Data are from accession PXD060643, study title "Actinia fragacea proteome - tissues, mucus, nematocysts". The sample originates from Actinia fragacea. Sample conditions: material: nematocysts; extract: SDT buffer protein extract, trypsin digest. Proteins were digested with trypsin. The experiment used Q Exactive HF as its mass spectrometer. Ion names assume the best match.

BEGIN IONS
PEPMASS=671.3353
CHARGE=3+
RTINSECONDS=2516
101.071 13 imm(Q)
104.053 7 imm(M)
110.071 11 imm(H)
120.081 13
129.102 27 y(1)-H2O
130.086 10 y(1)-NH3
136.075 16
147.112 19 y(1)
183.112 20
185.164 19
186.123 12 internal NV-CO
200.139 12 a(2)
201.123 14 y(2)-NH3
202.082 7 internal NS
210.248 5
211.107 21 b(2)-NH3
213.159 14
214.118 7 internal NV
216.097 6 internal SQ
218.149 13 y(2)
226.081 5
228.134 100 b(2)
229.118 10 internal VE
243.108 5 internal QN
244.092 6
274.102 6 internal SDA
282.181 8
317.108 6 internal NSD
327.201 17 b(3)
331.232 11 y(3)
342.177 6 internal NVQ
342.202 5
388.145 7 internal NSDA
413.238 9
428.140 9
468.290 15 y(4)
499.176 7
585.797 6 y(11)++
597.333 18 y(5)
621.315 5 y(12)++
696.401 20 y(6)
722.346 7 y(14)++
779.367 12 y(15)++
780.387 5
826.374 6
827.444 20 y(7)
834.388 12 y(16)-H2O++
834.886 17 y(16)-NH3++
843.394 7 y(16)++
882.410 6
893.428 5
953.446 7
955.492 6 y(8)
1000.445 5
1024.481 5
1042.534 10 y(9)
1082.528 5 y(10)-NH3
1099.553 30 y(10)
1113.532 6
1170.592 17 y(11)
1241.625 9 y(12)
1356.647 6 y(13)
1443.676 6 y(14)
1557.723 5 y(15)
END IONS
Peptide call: INVQNSDAAGSQMVEHLAK 99%
Elemental formula: C83H138N26O30S
Monoisotopic mass: 2010.9793 Da
Share of listed intensity explained: 76%
Bonds covered: 17 of 18
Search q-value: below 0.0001
Order not fixed by the main ion series: I1-N2